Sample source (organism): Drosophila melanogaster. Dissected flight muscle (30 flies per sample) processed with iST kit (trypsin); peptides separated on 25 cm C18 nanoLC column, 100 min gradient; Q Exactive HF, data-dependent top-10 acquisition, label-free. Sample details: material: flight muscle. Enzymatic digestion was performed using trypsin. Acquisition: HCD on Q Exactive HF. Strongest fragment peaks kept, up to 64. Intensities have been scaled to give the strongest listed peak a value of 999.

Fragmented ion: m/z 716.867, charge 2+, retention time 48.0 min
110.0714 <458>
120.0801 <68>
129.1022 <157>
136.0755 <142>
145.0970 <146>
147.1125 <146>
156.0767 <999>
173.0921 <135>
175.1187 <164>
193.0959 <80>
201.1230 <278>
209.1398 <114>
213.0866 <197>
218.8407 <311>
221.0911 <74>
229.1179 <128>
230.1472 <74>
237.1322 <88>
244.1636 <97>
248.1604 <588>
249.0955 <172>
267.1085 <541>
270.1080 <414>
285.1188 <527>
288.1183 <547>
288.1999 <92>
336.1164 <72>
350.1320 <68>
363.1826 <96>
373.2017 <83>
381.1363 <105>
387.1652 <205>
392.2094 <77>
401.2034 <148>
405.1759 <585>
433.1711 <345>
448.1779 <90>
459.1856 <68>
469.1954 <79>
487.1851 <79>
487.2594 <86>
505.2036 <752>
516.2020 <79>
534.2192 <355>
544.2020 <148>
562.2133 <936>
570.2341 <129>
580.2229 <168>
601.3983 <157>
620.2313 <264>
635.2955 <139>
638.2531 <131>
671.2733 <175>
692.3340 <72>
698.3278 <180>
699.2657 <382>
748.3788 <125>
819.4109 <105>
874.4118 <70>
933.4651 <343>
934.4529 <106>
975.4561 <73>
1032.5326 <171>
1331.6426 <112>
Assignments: 129.1022 -> y1-H2O+; 145.0970 -> a2+; 147.1125 -> y1+; 173.0921 -> b2+; 270.1080 -> b3-H2O+; 288.1183 -> b3+; 392.2094 -> y4+; 401.2034 -> b4+; 635.2955 -> y6+; 748.3788 -> y7+; 819.4109 -> y8+; 933.4651 -> y9+; 1032.5326 -> y10+
Match: TADLVNAINESASK (0.99)
Molecular formula: C59H101N17O24; Theoretical neutral mass: 1431.7205 Da; Explained intensity: 19%; Bonds covered: 9 of 13; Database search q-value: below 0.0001; Protein's organism: Drosophila melanogaster